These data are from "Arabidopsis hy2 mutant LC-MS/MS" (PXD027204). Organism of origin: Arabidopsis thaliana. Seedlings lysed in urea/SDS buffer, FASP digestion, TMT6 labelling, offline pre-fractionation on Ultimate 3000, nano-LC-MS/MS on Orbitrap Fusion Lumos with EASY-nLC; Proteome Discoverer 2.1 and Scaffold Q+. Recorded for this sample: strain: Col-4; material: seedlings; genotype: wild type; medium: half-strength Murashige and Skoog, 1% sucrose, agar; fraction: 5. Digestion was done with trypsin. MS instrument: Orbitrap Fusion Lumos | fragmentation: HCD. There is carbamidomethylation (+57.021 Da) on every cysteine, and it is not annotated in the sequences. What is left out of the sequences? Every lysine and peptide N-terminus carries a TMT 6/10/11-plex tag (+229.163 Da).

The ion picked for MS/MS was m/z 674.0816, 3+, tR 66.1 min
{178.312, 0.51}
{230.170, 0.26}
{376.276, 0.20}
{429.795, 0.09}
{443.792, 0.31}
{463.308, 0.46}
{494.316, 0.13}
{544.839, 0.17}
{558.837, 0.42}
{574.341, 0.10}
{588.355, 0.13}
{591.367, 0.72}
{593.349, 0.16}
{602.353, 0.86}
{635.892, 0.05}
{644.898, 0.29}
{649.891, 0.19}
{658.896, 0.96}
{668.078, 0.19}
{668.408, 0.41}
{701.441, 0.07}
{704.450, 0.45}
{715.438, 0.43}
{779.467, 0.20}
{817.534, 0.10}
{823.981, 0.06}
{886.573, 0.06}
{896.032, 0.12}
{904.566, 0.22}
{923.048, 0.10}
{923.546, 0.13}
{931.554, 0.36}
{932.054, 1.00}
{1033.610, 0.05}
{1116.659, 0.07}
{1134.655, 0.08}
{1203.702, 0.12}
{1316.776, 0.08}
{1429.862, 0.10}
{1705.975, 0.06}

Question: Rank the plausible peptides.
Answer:
1. GKLETESLLQSK	99%

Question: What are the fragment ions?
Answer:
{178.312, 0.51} ?
{230.170, 0.26} tag ion
{376.276, 0.20} y1
{429.795, 0.09} ?
{443.792, 0.31} b4^2+
{463.308, 0.46} y2
{494.316, 0.13} b5^2+
{544.839, 0.17} ?
{558.837, 0.42} b6^2+
{574.341, 0.10} y3-17
{588.355, 0.13} ?
{591.367, 0.72} y3
{593.349, 0.16} b7-18^2+
{602.353, 0.86} b7^2+
{635.892, 0.05} ?
{644.898, 0.29} ?
{649.891, 0.19} b8-18^2+
{658.896, 0.96} b8^2+
{668.078, 0.19} p-18^3+
{668.408, 0.41} p-17^3+
{701.441, 0.07} internal KLET
{704.450, 0.45} y4
{715.438, 0.43} b9^2+
{779.467, 0.20} b10^2+
{817.534, 0.10} y5
{823.981, 0.06} ?
{886.573, 0.06} b4
{896.032, 0.12} ?
{904.566, 0.22} y6
{923.048, 0.10} ?
{923.546, 0.13} ?
{931.554, 0.36} ?
{932.054, 1.00} ?
{1033.610, 0.05} y7
{1116.659, 0.07} b6
{1134.655, 0.08} y8
{1203.702, 0.12} b7
{1316.776, 0.08} b8
{1429.862, 0.10} b9
{1705.975, 0.06} ?

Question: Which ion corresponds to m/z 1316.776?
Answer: The peak at m/z 1316.776 belongs to b8, i.e. the first 8 residues (GKLETESL), charge 1+.